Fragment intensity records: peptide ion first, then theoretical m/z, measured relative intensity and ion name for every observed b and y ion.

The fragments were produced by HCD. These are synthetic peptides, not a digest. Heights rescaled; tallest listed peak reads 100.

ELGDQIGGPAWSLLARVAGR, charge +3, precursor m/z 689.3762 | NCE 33
> 175.119  2 [y1]
> 243.134  3 [b2]
> 402.246  1 [y4]
> 428.280  1 [y8^2]
> 471.796  2 [y9^2]
> 543.241  2 [b5]
> 564.835  2 [y10^2]
> 648.880  8 [y12^2]
> 656.325  1 [b6]
> 677.391  15 [y13^2]
> 705.902  100 [y14^2]
> 762.444  30 [y15^2]
> 826.473  13 [y16^2]
> 883.987  4 [y17^2]
> 912.497  20 [y18^2]

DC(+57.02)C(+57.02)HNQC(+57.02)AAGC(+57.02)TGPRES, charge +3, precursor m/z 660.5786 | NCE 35
> 106.050  20 [y1]
> 244.627  4 [y4^2]
> 276.065  10 [b2]
> 323.661  3 [y6^2]
> 403.677  7 [y7^2]
> 408.132  28 [b6^2]
> 488.147  20 [b7^2]
> 488.246  27 [y4]
> 503.225  4 [y10^2]
> 523.665  15 [b8^2]
> 545.268  64 [y5]
> 559.184  8 [b9^2]
> 573.154  6 [b4]
> 587.695  4 [b10^2]
> 646.315  71 [y6]
> 687.197  13 [b5]
> 806.346  27 [y7]
> 815.256  19 [b6]
> 863.368  100 [y8]
> 934.405  58 [y9]
> 975.287  5 [b7]
> 1005.442  16 [y10]
> 1046.324  9 [b8]
> 1117.361  7 [b9]
> 1165.472  4 [y11]
> 1174.382  4 [b10]

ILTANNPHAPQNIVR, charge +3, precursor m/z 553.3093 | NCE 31
> 175.119  7 [y1]
> 227.175  20 [b2]
> 274.187  2 [y2]
> 328.223  2 [b3]
> 363.716  2 [y6^2]
> 387.271  1 [y3]
> 467.764  9 [y8^2]
> 501.314  1 [y4]
> 516.291  24 [y9^2]
> 573.312  4 [y10^2]
> 629.373  1 [y5]
> 630.334  18 [y11^2]
> 665.852  18 [y12^2]
> 716.376  100 [y13^2]
> 726.426  52 [y6]
> 772.918  26 [y14^2]
> 797.463  28 [y7]
> 934.522  10 [y8]
> 1031.574  26 [y9]
> 1145.617  3 [y10]

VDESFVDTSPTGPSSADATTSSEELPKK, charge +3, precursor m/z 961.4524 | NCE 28
> 147.113  2 [y1]
> 215.103  19 [b2]
> 275.208  1 [y2]
> 344.145  12 [b3]
> 372.261  30 [y3]
> 431.177  15 [b4]
> 485.345  8 [y4]
> 509.774  2 [y9^2]
> 578.246  23 [b5]
> 595.817  2 [y11^2]
> 614.387  4 [y5]
> 653.330  2 [y12^2]
> 677.314  10 [b6]
> 732.365  1 [y14^2]
> 743.430  2 [y6]
> 792.341  4 [b7]
> 824.407  11 [y16^2]
> 830.462  7 [y7]
> 852.918  16 [y17^2]
> 893.389  4 [b8]
> 903.442  5 [y18^2]
> 917.494  9 [y8]
> 951.968  100 [y19^2]
> 980.421  3 [b9]
> 995.484  39 [y20^2]
> 1018.542  10 [y9]
> 1046.008  16 [y21^2]
> 1103.521  39 [y22^2]
> 1119.589  10 [y10]
> 1153.056  32 [y23^2]
> 1190.626  9 [y11]
> 1226.590  9 [y24^2]
> 1270.106  6 [y25^2]
> 1305.653  10 [y12]
> 1334.627  2 [y26^2]
> 1376.690  5 [y13]
> 1392.141  1 [y27^2]
> 1647.807  6 [y16]
> 1704.829  3 [y17]
> 1902.929  2 [y19]

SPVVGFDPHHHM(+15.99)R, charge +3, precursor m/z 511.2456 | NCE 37
> 175.119  20 [y1]
> 185.092  61 [b2]
> 284.160  54 [b3]
> 298.640  11 [y4^2]
> 322.154  9 [y2]
> 367.169  31 [y5^2]
> 383.229  9 [b4]
> 415.696  100 [y6^2]
> 440.250  2 [b5]
> 459.213  28 [y3]
> 473.209  4 [y7^2]
> 546.743  2 [y8^2]
> 575.254  26 [y9^2]
> 587.319  1 [b6]
> 596.272  49 [y4]
> 624.788  20 [y10^2]
> 674.322  8 [y11^2]
> 679.309  2 [b12^2]
> 702.346  2 [b7]
> 733.331  9 [y5]
> 830.384  18 [y6]
> 945.411  2 [y7]
> 1092.479  1 [y8]
> 1149.501  1 [y9]

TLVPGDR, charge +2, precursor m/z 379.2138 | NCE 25
> 175.119  7 [y1]
> 215.139  65 [b2]
> 222.614  12 [y4^2]
> 272.148  6 [y5^2]
> 314.207  6 [b3]
> 347.167  2 [y3]
> 444.220  100 [y4]
> 543.289  41 [y5]
> 656.373  1 [y6]

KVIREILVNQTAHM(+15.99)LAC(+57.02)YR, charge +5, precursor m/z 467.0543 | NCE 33
> 175.119  61 [y1]
> 228.171  5 [b2]
> 249.610  5 [y3^2]
> 313.703  7 [b5^2]
> 338.182  37 [y2]
> 370.245  40 [b6^2]
> 426.787  66 [b7^2]
> 432.266  2 [b11^3]
> 476.321  27 [b8^2]
> 483.718  27 [y7^2]
> 498.213  100 [y3]
> 501.632  4 [b13^3]
> 519.236  20 [y8^2]
> 533.343  6 [b9^2]
> 550.643  5 [b14^3]
> 569.250  34 [y4]
> 569.760  17 [y9^2]
> 626.398  6 [b5]
> 682.334  27 [y5]
> 739.482  15 [b6]
> 829.370  9 [y6]
> 852.567  15 [b7]
> 951.635  5 [b8]

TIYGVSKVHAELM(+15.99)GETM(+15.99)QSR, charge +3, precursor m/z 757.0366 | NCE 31
> 175.119  42 [y1]
> 215.139  79 [b2]
> 435.224  10 [b4]
> 537.245  9 [y4]
> 638.293  16 [y5]
> 711.311  12 [y12^2]
> 824.357  35 [y7]
> 868.409  38 [y15^2]
> 946.454  36 [y17^2]
> 1027.985  100 [y18^2]
> 1084.527  10 [y19^2]
> 1213.519  19 [y10]
> 1284.556  12 [y11]
> 1421.615  13 [y12]